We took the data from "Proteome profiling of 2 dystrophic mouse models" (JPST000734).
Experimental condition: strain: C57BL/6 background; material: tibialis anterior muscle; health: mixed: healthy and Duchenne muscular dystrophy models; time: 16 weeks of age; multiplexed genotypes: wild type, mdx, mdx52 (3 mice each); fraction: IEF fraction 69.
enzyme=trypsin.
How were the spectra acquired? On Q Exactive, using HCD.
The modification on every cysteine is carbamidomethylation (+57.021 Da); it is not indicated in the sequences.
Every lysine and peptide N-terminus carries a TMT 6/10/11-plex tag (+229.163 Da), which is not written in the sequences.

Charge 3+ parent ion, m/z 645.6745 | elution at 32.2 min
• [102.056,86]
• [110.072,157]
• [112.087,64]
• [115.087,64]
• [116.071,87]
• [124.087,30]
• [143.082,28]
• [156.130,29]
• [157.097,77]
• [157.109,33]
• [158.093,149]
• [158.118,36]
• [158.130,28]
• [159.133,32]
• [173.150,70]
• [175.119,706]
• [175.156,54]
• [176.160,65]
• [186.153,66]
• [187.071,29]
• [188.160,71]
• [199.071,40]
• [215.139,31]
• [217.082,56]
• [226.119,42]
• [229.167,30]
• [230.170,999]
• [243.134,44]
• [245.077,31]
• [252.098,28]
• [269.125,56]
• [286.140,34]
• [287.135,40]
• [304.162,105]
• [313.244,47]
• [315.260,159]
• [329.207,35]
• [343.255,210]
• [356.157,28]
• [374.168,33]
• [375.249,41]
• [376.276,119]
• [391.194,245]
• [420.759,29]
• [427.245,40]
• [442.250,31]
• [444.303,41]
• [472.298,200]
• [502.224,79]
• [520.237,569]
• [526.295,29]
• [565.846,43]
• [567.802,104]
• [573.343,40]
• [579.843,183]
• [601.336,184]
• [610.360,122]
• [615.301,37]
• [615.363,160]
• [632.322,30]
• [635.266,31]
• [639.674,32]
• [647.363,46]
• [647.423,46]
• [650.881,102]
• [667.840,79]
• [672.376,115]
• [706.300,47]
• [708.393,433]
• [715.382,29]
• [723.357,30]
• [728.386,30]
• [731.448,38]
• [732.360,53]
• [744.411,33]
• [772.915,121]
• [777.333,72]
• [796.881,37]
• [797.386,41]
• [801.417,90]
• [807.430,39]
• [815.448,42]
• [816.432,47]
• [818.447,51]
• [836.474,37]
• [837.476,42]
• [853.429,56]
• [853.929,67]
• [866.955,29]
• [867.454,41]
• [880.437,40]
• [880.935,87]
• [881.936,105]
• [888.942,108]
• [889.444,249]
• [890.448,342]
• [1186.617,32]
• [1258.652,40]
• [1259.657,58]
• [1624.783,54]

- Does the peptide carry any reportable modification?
  No.

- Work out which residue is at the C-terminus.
  Arginine, symbol R.

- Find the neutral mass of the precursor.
  Taking the proton mass 1.00728 off the m/z and then multiplying by 3 gives 1934.002 Da.

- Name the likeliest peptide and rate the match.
  LEEAEKAADESER (99%)

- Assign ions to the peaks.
  * 102.056 = immonium E
* 112.087 = immonium R-NH3
* 115.087 = internal-AA-CO
* 143.082 = internal-AA
* 157.109 = y1-H2O
* 158.093 = y1-NH3
* 175.119 = y1
* 187.071 = internal-AD
* 199.071 = internal-ES-H2O
* 217.082 = internal-ES
* 230.170 = tag ion
* 245.077 = internal-DE
* 287.135 = y2-NH3
* 304.162 = y2
* 315.260 = a1
* 343.255 = b1
* 374.168 = y3-NH3
* 391.194 = y3
* 444.303 = a2
* 472.298 = b2
* 502.224 = y4-H2O
* 520.237 = y4
* 567.802 = y8^2+
* 573.343 = a3
* 579.843 = b6^2+
* 601.336 = b3
* 615.363 = b7^2+
* 632.322 = y9^2+
* 635.266 = y5
* 639.674 = precursor-H2O^3+
* 650.881 = b8^2+
* 667.840 = y10^2+
* 672.376 = b4
* 706.300 = y6
* 708.393 = b9^2+
* 723.357 = y11-H2O^2+
* 732.360 = y11^2+
* 772.915 = b10^2+
* 777.333 = y7
* 796.881 = y12^2+
* 797.386 = y12^2+ 13C
* 801.417 = b5
* 807.430 = b11-H2O^2+
* 816.432 = b11^2+

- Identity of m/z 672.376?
  For m/z 672.376, the assignment is b4: the first 4 residues (LEEA), charge 1+.

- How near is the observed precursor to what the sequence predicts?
  With a calculated m/z of 645.6739, the error comes to +0.9 ppm.